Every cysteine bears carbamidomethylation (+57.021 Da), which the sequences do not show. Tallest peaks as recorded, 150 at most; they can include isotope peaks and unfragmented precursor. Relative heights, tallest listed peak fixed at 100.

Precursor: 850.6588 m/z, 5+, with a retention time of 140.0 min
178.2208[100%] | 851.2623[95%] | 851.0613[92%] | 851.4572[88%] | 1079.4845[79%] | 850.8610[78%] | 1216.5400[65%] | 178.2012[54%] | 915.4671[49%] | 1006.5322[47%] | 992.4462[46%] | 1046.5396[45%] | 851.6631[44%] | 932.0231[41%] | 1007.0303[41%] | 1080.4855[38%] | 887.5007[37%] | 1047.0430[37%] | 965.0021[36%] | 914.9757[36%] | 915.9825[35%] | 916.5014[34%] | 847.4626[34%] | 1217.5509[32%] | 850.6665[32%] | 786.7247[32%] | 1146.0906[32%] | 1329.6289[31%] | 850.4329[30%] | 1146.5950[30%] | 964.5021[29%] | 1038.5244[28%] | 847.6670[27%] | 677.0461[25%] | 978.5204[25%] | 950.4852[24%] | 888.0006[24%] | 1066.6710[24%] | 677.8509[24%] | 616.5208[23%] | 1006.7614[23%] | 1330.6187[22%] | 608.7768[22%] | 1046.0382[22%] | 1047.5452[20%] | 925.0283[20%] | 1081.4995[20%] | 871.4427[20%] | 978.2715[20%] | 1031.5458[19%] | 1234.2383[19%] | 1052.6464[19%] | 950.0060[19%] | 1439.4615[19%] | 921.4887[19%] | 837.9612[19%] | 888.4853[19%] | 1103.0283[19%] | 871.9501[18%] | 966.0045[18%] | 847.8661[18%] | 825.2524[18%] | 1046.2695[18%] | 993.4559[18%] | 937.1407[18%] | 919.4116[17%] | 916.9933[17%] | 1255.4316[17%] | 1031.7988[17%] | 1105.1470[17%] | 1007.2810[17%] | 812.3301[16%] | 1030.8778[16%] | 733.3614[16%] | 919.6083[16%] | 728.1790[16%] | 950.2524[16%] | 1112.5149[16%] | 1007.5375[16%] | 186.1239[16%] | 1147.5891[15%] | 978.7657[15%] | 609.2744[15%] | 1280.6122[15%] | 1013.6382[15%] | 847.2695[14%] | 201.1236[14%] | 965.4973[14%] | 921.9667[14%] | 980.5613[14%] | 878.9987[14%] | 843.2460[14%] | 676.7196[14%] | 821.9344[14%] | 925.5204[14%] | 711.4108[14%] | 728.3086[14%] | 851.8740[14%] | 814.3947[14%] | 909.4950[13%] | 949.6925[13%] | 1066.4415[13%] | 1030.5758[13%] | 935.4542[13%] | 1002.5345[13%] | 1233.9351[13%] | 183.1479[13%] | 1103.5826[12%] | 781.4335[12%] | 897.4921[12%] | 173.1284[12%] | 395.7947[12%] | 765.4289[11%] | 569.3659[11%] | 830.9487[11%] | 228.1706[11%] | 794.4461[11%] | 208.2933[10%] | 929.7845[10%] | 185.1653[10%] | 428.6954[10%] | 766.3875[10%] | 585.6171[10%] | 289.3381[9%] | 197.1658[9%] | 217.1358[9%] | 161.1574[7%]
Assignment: KVLLDGVQNPRPEDLVGKSLYVSVTVILHSGSDMVQAER (strong, 90%)
Elemental formula: C186H310N52O59S | Monoisotopic mass: 4248.2576 Da | Mass error: -0.0 ppm | Matched intensity: 41% | Backbone bonds with an ion: 15 of 38 | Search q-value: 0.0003 | Observed mass: 4248.258 Da | Order not shown by the fragments: K1-V2, L3-D5, G6-D14, G17-K18, S19-L20, V24-I27, G31-D33, M34-R39
Ions assigned: {"228.1706": "b2", "569.3659": "b5", "608.7768": "y11++", "609.2744": "y11++ isotope", "733.3614": "y6", "781.4335": "b14++", "837.9612": "b15++", "847.2695": "precursor-NH3^5", "847.4626": "precursor-NH3^5 isotope", "847.6670": "precursor-NH3^5 2nd isotope", "847.8661": "precursor-NH3^5 3rd isotope", "850.6665": "precursor^5", "850.8610": "precursor^5 isotope", "851.0613": "precursor^5 2nd isotope", "851.2623": "precursor^5 3rd isotope", "871.4427": "y16++", "871.9501": "y16++ isotope", "878.9987": "b16-NH3++", "887.5007": "b16++", "888.0006": "b16++ isotope", "914.9757": "y17++", "964.5021": "y18++", "965.0021": "y18++ isotope", "965.4973": "y18++ 2nd isotope", "966.0045": "y18++ 3rd isotope", "992.4462": "y9", "993.4559": "y9 isotope", "1046.0382": "y19++", "1046.5396": "y19++ isotope", "1047.0430": "y19++ 2nd isotope", "1047.5452": "y19++ 3rd isotope", "1079.4845": "y10", "1080.4855": "y10 isotope", "1146.0906": "y21++", "1146.5950": "y21++ isotope", "1216.5400": "y11", "1217.5509": "y11 isotope", "1329.6289": "y12"}

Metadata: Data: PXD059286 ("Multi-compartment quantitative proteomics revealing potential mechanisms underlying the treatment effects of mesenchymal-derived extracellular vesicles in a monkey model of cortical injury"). The biological material was derived from Macaca mulatta. Conditions of this sample: material: depleted plasma; health: cortical injury of primary motor cortex; time: 14 days after injury (before second infusion). enzyme=trypsin. Precursors were fragmented using HCD; instrument: Orbitrap Fusion Lumos.